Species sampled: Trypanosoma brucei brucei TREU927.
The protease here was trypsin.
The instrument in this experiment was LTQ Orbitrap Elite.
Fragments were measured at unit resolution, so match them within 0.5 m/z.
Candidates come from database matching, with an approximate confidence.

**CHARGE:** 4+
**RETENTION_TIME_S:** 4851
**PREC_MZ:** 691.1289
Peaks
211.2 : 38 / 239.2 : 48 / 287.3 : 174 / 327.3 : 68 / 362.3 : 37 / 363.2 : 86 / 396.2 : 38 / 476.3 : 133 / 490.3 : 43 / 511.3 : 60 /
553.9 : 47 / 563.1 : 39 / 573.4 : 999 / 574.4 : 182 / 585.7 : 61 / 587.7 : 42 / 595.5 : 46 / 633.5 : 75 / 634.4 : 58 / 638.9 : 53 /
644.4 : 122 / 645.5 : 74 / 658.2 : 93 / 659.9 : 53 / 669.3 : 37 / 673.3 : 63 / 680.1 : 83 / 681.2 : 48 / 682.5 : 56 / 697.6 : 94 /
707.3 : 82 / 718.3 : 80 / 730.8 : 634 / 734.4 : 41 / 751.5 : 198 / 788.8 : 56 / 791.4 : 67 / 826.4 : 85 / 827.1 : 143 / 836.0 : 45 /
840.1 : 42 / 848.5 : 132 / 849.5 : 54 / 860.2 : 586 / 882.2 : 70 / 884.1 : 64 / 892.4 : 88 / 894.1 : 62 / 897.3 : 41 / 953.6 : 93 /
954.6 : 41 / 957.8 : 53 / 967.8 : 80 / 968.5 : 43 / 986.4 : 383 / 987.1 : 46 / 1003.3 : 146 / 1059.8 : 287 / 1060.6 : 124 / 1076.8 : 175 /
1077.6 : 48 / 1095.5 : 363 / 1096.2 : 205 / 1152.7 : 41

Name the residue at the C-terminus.
The residue is arginine (R).

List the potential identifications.
* LAVNLVPFPRLHFFMMGFAPLTSR | almost certain

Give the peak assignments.
287.3 [y5^2]; 363.2 [y3]; 396.2 [y7^2]; 476.3 [y4]; 490.3 [y9^2]; 511.3 [b5]; 573.4 [y5]; 574.4 [y5 13C]; 644.4 [y6]; 730.8 [b19^3]; 791.4 [y7]; 826.4 [b14^2]; 848.5 [y8]; 849.5 [y8 13C]; 860.2 [y22^3]; 892.4 [b15^2]; 986.4 [b17^2]; 1059.8 [b18^2]; 1076.8 [y18^2]; 1095.5 [b19^2]